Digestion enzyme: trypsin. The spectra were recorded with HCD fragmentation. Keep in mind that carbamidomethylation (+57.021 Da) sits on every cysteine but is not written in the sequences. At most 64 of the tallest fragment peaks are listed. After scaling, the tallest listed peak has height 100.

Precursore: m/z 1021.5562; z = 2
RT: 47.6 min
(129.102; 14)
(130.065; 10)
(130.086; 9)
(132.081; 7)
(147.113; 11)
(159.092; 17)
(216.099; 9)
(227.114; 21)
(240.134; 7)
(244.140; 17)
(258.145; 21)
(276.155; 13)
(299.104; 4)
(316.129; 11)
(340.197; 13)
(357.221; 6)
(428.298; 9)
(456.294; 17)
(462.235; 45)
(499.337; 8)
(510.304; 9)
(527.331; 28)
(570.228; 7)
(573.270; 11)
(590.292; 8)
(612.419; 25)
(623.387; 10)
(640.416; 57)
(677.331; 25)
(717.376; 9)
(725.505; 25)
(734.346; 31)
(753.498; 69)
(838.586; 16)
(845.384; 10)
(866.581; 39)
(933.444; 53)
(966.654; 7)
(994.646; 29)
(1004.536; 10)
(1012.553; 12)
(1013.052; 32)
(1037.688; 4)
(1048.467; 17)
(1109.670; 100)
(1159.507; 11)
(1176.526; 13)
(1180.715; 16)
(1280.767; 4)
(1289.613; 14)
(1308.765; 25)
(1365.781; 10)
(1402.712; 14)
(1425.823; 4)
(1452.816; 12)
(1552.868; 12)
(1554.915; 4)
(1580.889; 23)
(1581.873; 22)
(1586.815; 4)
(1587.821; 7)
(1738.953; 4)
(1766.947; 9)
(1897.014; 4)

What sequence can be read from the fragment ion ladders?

The neutral mass calculated from the precursor m/z 1021.5562 and charge 2+ is 2041.098 Da.

y fragments, read from the C-terminus, starting with one water and one proton (19.018):
y1 147.113: +128.095 = K
y2 276.155: +129.042 = E
y3 462.235: +186.080 = W
y4 590.292: +128.057 = Q
y5 677.331: +87.039 = S
y6 734.346: +57.015 = G
y8 933.444: +199.098 = a gap, perhaps A + Q
y9 1048.467: +115.023 = D
y10 1176.526: +128.059 = Q
y11 1289.613: +113.087 = L/I
y12 1402.712: +113.099 = L/I
y14 1586.815: +184.103 = a gap, perhaps A + L/I, or P + S
From the last y ion to the whole peptide (MH+): 455.29 = residues left unassigned

Take a proton (1.007) as the start and read the b series from the N-terminus:
b2 244.140: +243.133 = a gap, perhaps D + K, or R + S
b3 357.221: +113.081 = L/I
b4 456.294: +99.073 = V
b5 527.331: +71.037 = A
b6 640.416: +113.085 = L/I
b7 753.498: +113.082 = L/I
b8 866.581: +113.083 = L/I
b9 994.646: +128.065 = Q
b10 1109.670: +115.024 = D
b11 1180.715: +71.045 = A
b12 1308.765: +128.050 = Q
b13 1365.781: +57.016 = G
b14 1452.816: +87.035 = S
b15 1580.889: +128.073 = Q
Gap between the last b ion and the whole peptide (MH+, less water): 443.21 = residues left unassigned

Reading, N- to C-terminus: [243.133]LVALLLQDAQGSQWEK (unresolved stretches are given as masses). L = Leu or Ile.

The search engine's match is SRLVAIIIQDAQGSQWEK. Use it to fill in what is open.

SR weighs 243.133, for the gap of 243.133.
Its calculated mass is 2041.096 Da, and the precursor gives 2041.098.

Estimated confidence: 0.99
Fragment ions: 147.113 y1 | 276.155 y2 | 462.235 y3 | 590.292 y4 | 677.331 y5 | 734.346 y6 | 933.444 y8 | 1048.467 y9 | 1176.526 y10 | 1289.613 y11 | 1402.712 y12 | 1586.815 y14 | 244.140 b2 | 357.221 b3 | 456.294 b4 | 527.331 b5 | 640.416 b6 | 753.498 b7 | 866.581 b8 | 994.646 b9 | 1109.670 b10 | 1180.715 b11 | 1308.765 b12 | 1365.781 b13 | 1452.816 b14 | 1580.889 b15 | 1766.947 b16 | 129.102 y1-H2O | 130.086 y1-NH3 | 258.145 y2-H2O | 573.270 y4-NH3 | 845.384 y7-NH3 | 1159.507 y10-NH3 | 227.114 b2-NH3 | 340.197 b3-NH3 | 510.304 b5-NH3 | 623.387 b6-NH3 | 428.298 a4 | 499.337 a5 | 612.419 a6 | 725.505 a7 | 838.586 a8 | 1280.767 a12 | 1738.953 a16 | 1012.553 parent-H2O²⁺ | 1013.052 parent-NH3²⁺ | 216.099 internal SQ | 316.129 internal WE | 159.092 imm W | 1587.821 y14 iso1